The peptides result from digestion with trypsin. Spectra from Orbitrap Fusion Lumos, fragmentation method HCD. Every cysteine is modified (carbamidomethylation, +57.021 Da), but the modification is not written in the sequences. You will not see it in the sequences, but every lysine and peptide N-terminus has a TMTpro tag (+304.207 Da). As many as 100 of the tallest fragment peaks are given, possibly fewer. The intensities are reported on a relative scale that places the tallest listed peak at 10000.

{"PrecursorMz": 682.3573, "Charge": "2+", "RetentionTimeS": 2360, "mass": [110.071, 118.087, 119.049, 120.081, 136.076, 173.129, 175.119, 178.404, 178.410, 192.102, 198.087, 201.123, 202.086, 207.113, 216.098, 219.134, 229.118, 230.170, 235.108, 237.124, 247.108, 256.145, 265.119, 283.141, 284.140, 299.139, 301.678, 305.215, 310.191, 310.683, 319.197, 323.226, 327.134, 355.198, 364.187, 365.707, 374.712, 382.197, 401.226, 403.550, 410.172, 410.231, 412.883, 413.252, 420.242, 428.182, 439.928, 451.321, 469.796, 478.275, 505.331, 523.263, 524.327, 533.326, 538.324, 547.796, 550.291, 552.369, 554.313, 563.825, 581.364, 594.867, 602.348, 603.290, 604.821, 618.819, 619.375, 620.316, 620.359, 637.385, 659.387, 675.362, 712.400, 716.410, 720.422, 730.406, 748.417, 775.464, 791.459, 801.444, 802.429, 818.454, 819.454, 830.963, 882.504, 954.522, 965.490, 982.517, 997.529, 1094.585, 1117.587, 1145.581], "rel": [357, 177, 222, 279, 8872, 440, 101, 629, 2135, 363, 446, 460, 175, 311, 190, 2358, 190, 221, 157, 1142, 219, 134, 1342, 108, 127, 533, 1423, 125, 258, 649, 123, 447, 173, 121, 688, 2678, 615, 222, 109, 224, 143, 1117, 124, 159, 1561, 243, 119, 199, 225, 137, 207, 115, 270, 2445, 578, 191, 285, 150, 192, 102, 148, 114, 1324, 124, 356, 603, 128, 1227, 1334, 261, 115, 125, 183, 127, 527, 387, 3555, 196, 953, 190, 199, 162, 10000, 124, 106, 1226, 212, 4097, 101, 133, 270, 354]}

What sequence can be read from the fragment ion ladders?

The 2+ precursor ion, m/z 682.3573, has neutral mass 1362.700 Da.

y-ion series, C-terminus onward, starting at 19.018 (water plus a proton):
y1 118.087: +99.069 = V
y2 219.134: +101.047 = T
y3 382.197: +163.063 = Y
Remaining mass between the last y ion and MH+: 981.51 = a gap, left open

b ladder from the N-terminus, baseline proton = 1.007:
b1 420.242: +419.235 = D with the terminal +304.21
b2 533.326: +113.084 = L/I
b3 620.359: +87.033 = S
b4 748.417: +128.058 = Q
b5 819.454: +71.037 = A
b6 982.517: +163.063 = Y
b7 1145.581: +163.064 = Y
Spacing between the final b ion and MH+ minus water: 200.12 = a gap that may be L/I + S, or T + V (this step gives no order)

Calculated mass 1362.699 Da; matched peptide DISQAYYTV. Note that the steps do not separate L from I.

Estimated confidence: 99%
Fragment ions: y1 +V = 118.09 | y2 +T = 219.13 | y3 +Y = 382.20 | b1 +D = 420.24 | b2 +I = 533.33 | b3 +S = 620.36 | b4 +Q = 748.42 | b5 +A = 819.45 | b6 +Y = 982.52 | b7 +Y = 1145.58 | y2-H2O = 201.12 | y3-H2O = 364.19 | b3-H2O = 602.35 | b4-H2O = 730.41 | b5-H2O = 801.44 | b5-NH3 = 802.43 | b6-NH3 = 965.49 | a2 = 505.33 | a4 = 720.42 | a5 = 791.46 | a6 = 954.52 | a7 = 1117.59 | int. SQ-H2O = 198.09 | int. AY-CO = 207.11 | int. SQ = 216.10 | int. AY = 235.11 | int. YT-CO = 237.12 | int. YT-H2O = 247.11 | int. YT = 265.12 | int. YY-CO = 299.14 | int. YY = 327.13 | int. YYT-H2O = 410.17 | int. YYT = 428.18 | immonium Y = 136.08 | cleaved tag = 305.22